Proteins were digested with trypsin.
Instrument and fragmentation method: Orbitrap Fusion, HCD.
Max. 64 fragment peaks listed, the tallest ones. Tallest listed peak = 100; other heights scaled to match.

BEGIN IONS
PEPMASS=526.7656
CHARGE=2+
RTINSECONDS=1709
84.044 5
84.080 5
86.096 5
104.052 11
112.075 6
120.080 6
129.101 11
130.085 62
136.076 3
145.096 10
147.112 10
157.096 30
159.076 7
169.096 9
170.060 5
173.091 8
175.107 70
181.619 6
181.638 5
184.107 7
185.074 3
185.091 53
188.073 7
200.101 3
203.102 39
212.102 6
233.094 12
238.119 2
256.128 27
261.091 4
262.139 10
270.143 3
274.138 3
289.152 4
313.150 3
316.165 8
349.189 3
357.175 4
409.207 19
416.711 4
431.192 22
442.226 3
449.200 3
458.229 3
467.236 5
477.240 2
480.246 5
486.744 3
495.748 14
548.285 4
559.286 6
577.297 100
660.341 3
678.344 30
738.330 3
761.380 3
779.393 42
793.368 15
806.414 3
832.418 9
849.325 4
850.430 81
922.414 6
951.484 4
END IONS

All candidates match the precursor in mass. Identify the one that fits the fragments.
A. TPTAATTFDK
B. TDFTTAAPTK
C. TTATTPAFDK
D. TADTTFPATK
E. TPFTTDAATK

The peptide is TTATTPAFDK (C). Matched b and y ions per candidate: 5 for A, 2 for B, 12 for C, 3 for D and 2 for E.

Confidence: secure
Peak identities: 84.080 K-17 immonium | 120.080 F immonium | 129.101 y1-18 | 130.085 y1-17 | 145.096 internal TA-28 | 147.112 y1 | 169.096 internal PA | 173.091 internal TA | 175.107 a2 | 185.091 b2-18 | 203.102 b2 | 256.128 b3-18 | 262.139 y2 | 270.143 internal TPA | 274.138 b3 | 289.152 y5^2+ | 316.165 internal PAF | 357.175 b4-18 | 409.207 y3 | 416.711 y8-18^2+ | 431.192 internal PAFD | 458.229 b5-18 | 467.236 y9-18^2+ | 480.246 y4 | 559.286 y5-18 | 577.297 y5 | 678.344 y6 | 761.380 y7-18 | 779.393 y7 | 832.418 y8-18 | 850.430 y8 | 951.484 y9